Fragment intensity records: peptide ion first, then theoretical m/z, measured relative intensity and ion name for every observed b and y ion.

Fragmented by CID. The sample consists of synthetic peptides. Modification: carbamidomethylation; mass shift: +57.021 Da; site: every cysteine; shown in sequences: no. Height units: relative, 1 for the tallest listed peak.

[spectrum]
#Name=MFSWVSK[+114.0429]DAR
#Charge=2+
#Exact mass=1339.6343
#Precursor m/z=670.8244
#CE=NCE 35
246.156   0.29 (y2)
279.116   0.12 (b2)
361.183   0.10 (y3)
366.148   0.12 (b3)
395.214   0.02 (y6++)
488.254   0.06 (y7++)
531.770   0.46 (y8++)
548.250   0.01 (b8++)
552.228   0.06 (b4)
583.769   0.01 (b9++)
603.321   0.18 (y4)
605.304   0.16 (y9++)
651.296   0.13 (b5)
690.353   1.00 (y5)
738.328   0.02 (b6)
789.421   0.61 (y6)
975.501   0.25 (y7)
980.466   0.07 (b7)
1062.533   0.37 (y8)
1095.493   0.26 (b8)
1166.530   0.05 (b9)
1209.601   0.03 (y9)

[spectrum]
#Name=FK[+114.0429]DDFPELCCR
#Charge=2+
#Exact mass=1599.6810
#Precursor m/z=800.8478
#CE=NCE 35
335.150   0.05 (y2)
390.214   0.13 (b2)
495.180   0.25 (y3)
505.241   0.10 (b3)
608.264   0.18 (y4)
620.267   0.19 (b4)
727.314   0.09 (y10++)
737.307   0.06 (y5)
767.336   0.48 (b5)
834.360   1.00 (y6)
864.389   0.02 (b6)
981.428   0.38 (y7)
993.431   0.08 (b7)
1096.455   0.16 (y8)
1106.515   0.15 (b8)
1211.482   0.48 (y9)
1266.546   0.05 (b9)
1426.577   0.02 (b10)

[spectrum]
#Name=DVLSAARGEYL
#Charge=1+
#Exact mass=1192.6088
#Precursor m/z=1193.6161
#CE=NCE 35
557.293   0.02 (b6)
637.330   0.02 (y5)
708.367   0.02 (y6)
713.394   0.13 (b7)
770.416   0.04 (b8)
779.405   0.04 (y7)
866.437   0.03 (y8)
899.458   0.27 (b9)
979.521   0.05 (y9)
1062.521   0.13 (b10)
1078.589   1.00 (y10)